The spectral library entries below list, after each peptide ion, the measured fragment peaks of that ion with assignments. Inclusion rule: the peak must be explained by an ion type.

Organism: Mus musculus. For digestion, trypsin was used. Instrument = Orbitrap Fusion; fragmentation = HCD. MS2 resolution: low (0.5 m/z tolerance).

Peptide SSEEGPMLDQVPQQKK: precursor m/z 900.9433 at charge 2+
(156.91, 100) [b2-H2O]
(628.39, 26) [y5]
(970.53, 9) [y8]
(629.29, 8) [y5 13C]
(685.07, 7) [y12++]
(656.47, 5) [y11++]
(727.45, 5) [y6]
(749.54, 4) [y13++]
(855.47, 3) [y7]
(1173.55, 3) [b11]
(837.48, 3) [y7-H2O]
(286.11, 3) [b3-H2O]
(1311.75, 3) [y11]
(1368.74, 3) [y12]
(258.29, 2) [y2-NH3]
(1174.52, 2) [b11 13C]
(275.16, 2) [y2]
(403.33, 2) [y3]
(514.26, 2) [y4-NH3]
Match probability: 99%

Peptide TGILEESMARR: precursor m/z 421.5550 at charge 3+
(496.31, 100) [y8++]
(156.93, 54) [y1-H2O]
(439.76, 36) [y7++]
(159.05, 33) [b2]
(581.26, 28) [y10++]
(375.22, 25) [y6++]
(552.85, 22) [y9++]
(175.07, 21) [y1]
(310.64, 19) [y5++]
(131.02, 12) [a2]
(861.34, 12) [b8]
(732.33, 10) [y6-NH3]
(385.16, 9) [b4]
(603.33, 7) [y5-NH3]
(749.35, 6) [y6]
(272.06, 5) [b3]
(620.46, 5) [y5]
(878.44, 4) [y7]
(733.27, 4) [y6-NH3 13C]
(991.43, 2) [y8]
Match probability: 99%

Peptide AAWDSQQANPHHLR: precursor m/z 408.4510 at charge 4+
(156.93, 100) [y1-H2O]
(159.01, 14) [imm(W)]
(425.23, 11) [y3]
(174.95, 10) [y1]
(659.28, 9) [b6 or y5]
(281.93, 9) [y4++]
(288.17, 7) [y2]
(422.86, 6) [y7++]
(562.26, 5) [y4]
(773.42, 2) [y6]
(844.40, 2) [y7]
Match probability: 99%

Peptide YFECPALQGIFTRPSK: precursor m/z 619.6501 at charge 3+
(135.99, 100) [imm(Y)]
(283.17, 64) [a2]
(905.54, 53) [y8]
(774.07, 52) [y14++]
(657.97, 51) [y12++]
(709.55, 40) [y13++]
(147.09, 28) [y1]
(735.47, 27) [y6]
(1033.59, 22) [y9]
(311.13, 20) [b2]
(1146.60, 17) [y10]
(906.54, 15) [y8 13C]
(848.45, 14) [y7]
(331.17, 13) [y3]
(1034.57, 12) [y9 13C]
Match probability: 99%

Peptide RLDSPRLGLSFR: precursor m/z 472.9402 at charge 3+
(136.02, 100) [b2++]
(516.95, 58) [y9++]
(467.33, 40) [precursor-H2O+++]
(385.23, 35) [b3]
(539.39, 29) [b10-H2O++]
(129.12, 26) [a1]
(692.36, 25) [y6]
(548.53, 22) [b10++]
(175.15, 19) [y1]
(579.30, 18) [y5]
(630.85, 17) [y11++]
(574.51, 17) [y10++]
(322.26, 12) [y2]
(878.45, 6) [b8-NH3]
(895.73, 6) [b8]
(928.59, 4) [y8-NH3]
(1130.66, 3) [y10-NH3]
(1131.72, 2) [y10-NH3 13C]
Match probability: 99%

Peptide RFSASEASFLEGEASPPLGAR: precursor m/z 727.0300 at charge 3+
(610.36, 100) [y6]
(983.38, 83) [b9]
(697.40, 74) [y7]
(954.51, 56) [y10]
(768.41, 46) [y8]
(955.43, 40) [y10 13C]
(836.37, 35) [b8]
(818.35, 35) [b8-H2O]
(611.34, 32) [y6 13C]
(305.60, 32) [y6++]
(1083.51, 31) [y11]
(984.43, 31) [b9 13C]
(1096.55, 30) [b10]
(1225.54, 24) [b11]
(698.35, 20) [y7 13C]
(749.36, 20) [b7]
(120.18, 19) [imm(F)]
(513.31, 18) [y5]
(678.31, 18) [b6]
(897.50, 15) [y9]
(1097.52, 14) [b10 13C]
(837.45, 14) [b8 13C]
(1084.51, 13) [y11 13C]
(175.10, 12) [y1]
(1282.56, 11) [b12]
(492.37, 11) [b9++]
(769.37, 11) [y8 13C]
(593.32, 10) [y6-NH3]
(1226.59, 9) [b11 13C]
(1196.64, 8) [y12]
(418.82, 8) [b8++]
(303.14, 7) [y3]
Match probability: 99%